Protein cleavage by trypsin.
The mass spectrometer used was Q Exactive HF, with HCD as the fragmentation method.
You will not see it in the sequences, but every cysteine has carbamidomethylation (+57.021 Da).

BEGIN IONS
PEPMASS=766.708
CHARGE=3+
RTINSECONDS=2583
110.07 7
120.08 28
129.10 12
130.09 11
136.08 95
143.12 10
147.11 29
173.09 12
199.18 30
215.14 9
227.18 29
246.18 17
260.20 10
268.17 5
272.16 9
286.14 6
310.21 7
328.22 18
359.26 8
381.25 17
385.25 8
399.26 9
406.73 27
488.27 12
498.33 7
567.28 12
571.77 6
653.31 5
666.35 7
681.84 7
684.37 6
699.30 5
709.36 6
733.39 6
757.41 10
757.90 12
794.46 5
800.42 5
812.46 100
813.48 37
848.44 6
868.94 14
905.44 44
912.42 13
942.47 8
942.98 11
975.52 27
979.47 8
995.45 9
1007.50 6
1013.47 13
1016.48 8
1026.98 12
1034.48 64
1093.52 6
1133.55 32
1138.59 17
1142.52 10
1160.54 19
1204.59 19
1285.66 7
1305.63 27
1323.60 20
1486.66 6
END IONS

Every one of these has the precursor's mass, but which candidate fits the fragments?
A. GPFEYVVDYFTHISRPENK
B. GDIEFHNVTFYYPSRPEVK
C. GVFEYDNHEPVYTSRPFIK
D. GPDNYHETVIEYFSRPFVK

Choice B, GDIEFHNVTFYYPSRPEVK.

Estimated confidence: 99%
Peak annotations:
  147.11 y1
  246.18 y2
  812.46 y7
  406.73 y7(2+)
  975.52 y8
  488.27 y8(2+)
  1138.59 y9
  1285.66 y10
  800.42 y13(2+)
  868.94 y14(2+)
  942.47 y15(2+)
  709.36 y17(3+)
  286.14 b3
  912.42 b8
  1013.47 b9
  1160.54 b10
  1323.60 b11
  1486.66 b12
  1026.98 b17(2+)
  129.10 y1-H2O
  130.09 y1-NH3
  995.45 b9-H2O
  1142.52 b10-H2O
  571.77 b10-H2O(2+)
  110.07 imm(H)
  120.08 imm(F)
  136.08 imm(Y)
  942.98 y15(2+) isotope
Apparently also in the isolation window: LLTAVEGDCDVVLK, 2+, precursor 766.41. Ions: b2 227.18, y2 260.20, b3 328.22, y3 359.26, b4 399.26, b5 498.33, y6 733.39, y8 905.44, y9 1034.48, y10 1133.55, y11 1204.59, y12 1305.63